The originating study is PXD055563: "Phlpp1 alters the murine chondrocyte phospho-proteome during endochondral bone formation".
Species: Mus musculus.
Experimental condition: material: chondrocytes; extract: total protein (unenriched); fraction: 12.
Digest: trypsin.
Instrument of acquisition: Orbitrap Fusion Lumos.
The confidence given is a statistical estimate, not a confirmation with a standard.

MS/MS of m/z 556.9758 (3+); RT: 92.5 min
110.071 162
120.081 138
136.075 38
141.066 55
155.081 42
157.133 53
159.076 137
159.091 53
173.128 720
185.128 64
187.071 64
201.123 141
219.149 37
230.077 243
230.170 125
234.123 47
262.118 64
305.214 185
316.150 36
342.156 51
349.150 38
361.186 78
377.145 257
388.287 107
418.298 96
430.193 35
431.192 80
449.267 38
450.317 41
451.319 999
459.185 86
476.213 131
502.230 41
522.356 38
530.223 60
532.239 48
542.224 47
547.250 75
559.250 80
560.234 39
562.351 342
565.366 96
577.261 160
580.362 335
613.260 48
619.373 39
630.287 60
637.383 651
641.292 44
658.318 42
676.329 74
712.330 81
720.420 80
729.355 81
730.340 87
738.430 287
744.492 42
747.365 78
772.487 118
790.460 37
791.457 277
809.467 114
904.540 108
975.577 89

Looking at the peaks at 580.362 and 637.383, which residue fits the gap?
The two peaks differ by 57.021; this matches glycine (G), residue mass 57.021.

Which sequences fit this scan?
TVDNFVALATGEK[TMTpro]
Chance of being right: 0.99

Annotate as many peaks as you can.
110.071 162 n/a
120.081 138 imm(F)
136.075 38 n/a
141.066 55 int(TG-H2O)
155.081 42 n/a
157.133 53 int(AL-CO)
159.076 137 int(TG)
159.091 53 n/a
173.128 720 a2+
185.128 64 int(AL)
187.071 64 int(GE)
201.123 141 b2+
219.149 37 n/a
230.077 243 int(DN)
230.170 125 n/a
234.123 47 int(NF-CO)
262.118 64 int(NF)
305.214 185 cleaved tag
316.150 36 b3+
342.156 51 n/a
349.150 38 n/a
361.186 78 int(NFV)
377.145 257 int(DNF)
388.287 107 n/a
418.298 96 n/a
430.193 35 b4+
431.192 80 n/a
449.267 38 n/a
450.317 41 n/a
451.319 999 y1+
459.185 86 n/a
476.213 131 int(VDNF)
502.230 41 n/a
522.356 38 n/a
530.223 60 n/a
532.239 48 n/a
542.224 47 n/a
547.250 75 n/a
559.250 80 b5-H2O+
560.234 39 b5-NH3+
562.351 342 y2-H2O+
565.366 96 n/a
577.261 160 b5+
580.362 335 y2+
613.260 48 n/a
619.373 39 y3-H2O+
630.287 60 n/a
637.383 651 y3+
641.292 44 n/a
658.318 42 b6-H2O+
676.329 74 b6+
712.330 81 n/a
720.420 80 y4-H2O+
729.355 81 b7-H2O+
730.340 87 b7-NH3+
738.430 287 y4+
744.492 42 n/a
747.365 78 b7+
772.487 118 n/a
790.460 37 n/a
791.457 277 y5-H2O+
809.467 114 y5+
904.540 108 y6-H2O+
975.577 89 y7-H2O+

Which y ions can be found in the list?
y1, y2, y3, y4 and y5.

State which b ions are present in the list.
b2, b3, b4, b5, b6 and b7.